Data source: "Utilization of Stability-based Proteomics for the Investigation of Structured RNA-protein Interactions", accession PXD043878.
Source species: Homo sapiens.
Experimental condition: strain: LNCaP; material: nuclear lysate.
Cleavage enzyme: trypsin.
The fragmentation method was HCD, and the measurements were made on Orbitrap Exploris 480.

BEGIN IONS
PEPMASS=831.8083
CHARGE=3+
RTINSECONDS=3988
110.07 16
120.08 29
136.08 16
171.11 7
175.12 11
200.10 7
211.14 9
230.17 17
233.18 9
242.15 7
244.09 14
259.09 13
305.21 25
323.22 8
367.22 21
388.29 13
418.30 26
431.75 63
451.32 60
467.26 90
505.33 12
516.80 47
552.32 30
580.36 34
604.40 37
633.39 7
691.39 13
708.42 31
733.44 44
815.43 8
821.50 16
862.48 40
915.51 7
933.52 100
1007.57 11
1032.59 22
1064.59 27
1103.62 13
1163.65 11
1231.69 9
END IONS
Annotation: 451.32 = y(1), 580.36 = y(2), 708.42 = y(3), 821.50 = y(4), 1007.57 = y(6), 1064.59 = y(7), 1163.65 = y(8), 418.30 = b(1), 505.33 = b(2), 604.40 = b(3), 733.44 = b(4), 862.48 = b(5), 933.52 = b(6), 1032.59 = b(7), 1103.62 = b(8), 1231.69 = b(10), 691.39 = y(3)-17, 467.26 = y(5)-17^2, 915.51 = b(6)-18, 171.11 = int AV, 200.10 = int AAG, 242.15 = int IQ, 244.09 = int GGE, 259.09 = int EE, 305.21 = tag ion
Suggested sequence: (+304.21)-LSVEEAVAAGVVGGEIQEK(+304.21)
Confidence: firm, 99%
Mods: a TMTpro tag on the N-terminus and a TMTpro tag on K19; Molecular formula: C97[13C]14H187N23[15N]4O36; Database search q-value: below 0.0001; From protein: Epiplakin (EPPK1, P58107); Species: Homo sapiens; Precursor neutral mass: 2492.403 Da; Stretches of unproven order: A9-G10, G14-E15